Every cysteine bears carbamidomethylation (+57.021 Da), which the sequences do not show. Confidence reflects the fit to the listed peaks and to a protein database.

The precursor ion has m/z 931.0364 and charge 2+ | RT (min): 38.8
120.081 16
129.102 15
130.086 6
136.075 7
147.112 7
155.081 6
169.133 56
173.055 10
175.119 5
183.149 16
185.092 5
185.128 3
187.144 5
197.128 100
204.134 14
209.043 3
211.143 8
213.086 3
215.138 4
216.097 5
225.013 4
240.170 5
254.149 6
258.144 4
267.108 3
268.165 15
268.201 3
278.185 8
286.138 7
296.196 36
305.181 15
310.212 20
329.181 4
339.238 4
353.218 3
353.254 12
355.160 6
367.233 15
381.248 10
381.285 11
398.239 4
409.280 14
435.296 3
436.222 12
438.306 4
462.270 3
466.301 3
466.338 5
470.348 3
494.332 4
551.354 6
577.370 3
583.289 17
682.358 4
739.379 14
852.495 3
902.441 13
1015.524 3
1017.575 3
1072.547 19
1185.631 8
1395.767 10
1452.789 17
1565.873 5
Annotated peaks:
- 120.08: imm F
- 129.10: y1-18
- 130.09: y1-17
- 136.08: imm Y
- 147.11: y1
- 155.08: int(GP)
- 169.13: a2
- 183.15: int(PI-28)
- 197.13: b2
- 204.13: y2
- 211.14: int(PI)
- 268.17: int(IGP)
- 268.20: a3
- 278.19: b3-18
- 296.20: b3
- 305.18: y3
- 310.21: int(PVI)
- 367.23: int(PVIG)
- 381.25: int(IGPI)
- 381.29: a4
- 409.28: b4
- 436.22: y4
- 438.31: a5
- 466.30: b5
- 494.33: int(PILGL)
- 577.37: int(PVIGPI)
- 583.29: y5
- 682.36: y6
- 739.38: y7
- 902.44: y8
- 1015.52: y9
- 1072.55: y10
- 1185.63: y11
- 1395.77: y13
- 1452.79: y14
- 1565.87: y15
Top candidate: VPVIGPILGLYGVFMTGK
Assignment confidence: 0.99
Could also be: nothing close
PTMs: none
Calculated mass: 1860.0583 Da
Error: -0.0 ppm
Share of listed intensity explained: 80%
Cleavages seen: 15 of 17
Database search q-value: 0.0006
Order taken from the database: V1-P2, P6-I7

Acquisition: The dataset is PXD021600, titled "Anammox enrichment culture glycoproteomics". The study's record names Candidatus Kuenenia stuttgartensis and Candidatus Brocadia sapporoensis. The sample: material: enrichment culture biomass. The sample was digested using trypsin. The fragmentation method was HCD, and the measurements were made on Q Exactive.